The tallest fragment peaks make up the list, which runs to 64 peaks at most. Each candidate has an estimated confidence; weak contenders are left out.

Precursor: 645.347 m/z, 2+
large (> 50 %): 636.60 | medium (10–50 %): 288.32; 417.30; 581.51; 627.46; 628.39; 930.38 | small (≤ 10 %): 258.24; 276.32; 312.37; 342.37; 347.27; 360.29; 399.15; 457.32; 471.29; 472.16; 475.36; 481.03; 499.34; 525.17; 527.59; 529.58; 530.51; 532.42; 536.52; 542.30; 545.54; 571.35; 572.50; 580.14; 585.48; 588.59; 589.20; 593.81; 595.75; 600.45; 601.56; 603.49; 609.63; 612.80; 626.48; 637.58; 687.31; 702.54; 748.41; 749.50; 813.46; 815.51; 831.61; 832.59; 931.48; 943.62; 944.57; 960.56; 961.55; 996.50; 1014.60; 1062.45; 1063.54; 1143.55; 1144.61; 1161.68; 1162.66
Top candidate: ISEEEVKKAEK - strong
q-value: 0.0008 | Neutral mass: 1288.679 Da
Marked peaks: 347.27 is y3, 475.36 is y4, 603.49 is y5, 702.54 is y6, 831.61 is y7, 481.03 is y8^2, 545.54 is y9^2, 589.20 is y10^2, 1143.55 is b10, 457.32 is y4-H2O, 636.60 is prec-H2O^2, 832.59 is y7 13C, 1144.61 is b10 13C

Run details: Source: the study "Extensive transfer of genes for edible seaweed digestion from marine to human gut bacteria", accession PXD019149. The sample was prepared from Bacteroides thetaiotaomicron. Bacteroides thetaiotaomicron strain 3731 was grown on seaweed-derived carrageenan or galactose as the sole carbon source, in triplicate. Soluble, secreted and membrane proteomes were enriched and analysed by LC-MS/MS to find proteins used in seaweed polysaccharide degradation. Experimental condition: strain: 3731. Cleaved with trypsin. Measured on LTQ Orbitrap Classic (CID). Fragment tolerance: 0.5 m/z.